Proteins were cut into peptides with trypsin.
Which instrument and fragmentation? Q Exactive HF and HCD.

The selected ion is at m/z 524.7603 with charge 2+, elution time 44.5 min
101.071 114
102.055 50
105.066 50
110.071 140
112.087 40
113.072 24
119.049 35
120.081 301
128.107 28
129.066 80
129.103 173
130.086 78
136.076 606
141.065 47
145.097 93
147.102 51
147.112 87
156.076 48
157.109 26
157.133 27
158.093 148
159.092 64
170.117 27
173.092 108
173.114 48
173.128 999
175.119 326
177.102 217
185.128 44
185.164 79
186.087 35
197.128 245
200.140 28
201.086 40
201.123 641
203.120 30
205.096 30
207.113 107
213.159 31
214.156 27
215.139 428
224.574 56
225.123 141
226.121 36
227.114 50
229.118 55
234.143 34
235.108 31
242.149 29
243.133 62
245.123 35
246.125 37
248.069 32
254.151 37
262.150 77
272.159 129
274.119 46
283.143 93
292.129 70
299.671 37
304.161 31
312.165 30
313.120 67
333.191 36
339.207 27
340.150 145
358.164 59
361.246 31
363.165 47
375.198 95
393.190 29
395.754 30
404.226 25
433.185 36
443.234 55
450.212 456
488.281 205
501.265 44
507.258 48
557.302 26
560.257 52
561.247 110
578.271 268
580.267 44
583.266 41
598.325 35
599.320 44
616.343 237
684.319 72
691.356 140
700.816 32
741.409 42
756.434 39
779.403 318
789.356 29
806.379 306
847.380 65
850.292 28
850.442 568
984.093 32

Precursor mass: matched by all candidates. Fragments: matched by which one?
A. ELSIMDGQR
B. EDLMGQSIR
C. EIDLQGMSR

The answer is C.

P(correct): 99%
Fragment matches: imm. Q at 101.071 | a1 at 102.055 | imm. R-NH3 at 112.087 | y1-H2O at 157.109 | y1-NH3 at 158.093 | y1 at 175.119 | a2 at 215.139 | b2-H2O at 225.123 | b2 at 243.133 | y2-NH3 at 245.123 | y2 at 262.150 | b3-H2O at 340.150 | b3 at 358.164 | y3 at 393.190 | y4-NH3 at 433.185 | y4 at 450.212 | y5-H2O at 560.257 | y5-NH3 at 561.247 | y5 at 578.271 | y6 at 691.356 | y7-NH3 at 789.356 | y7 at 806.379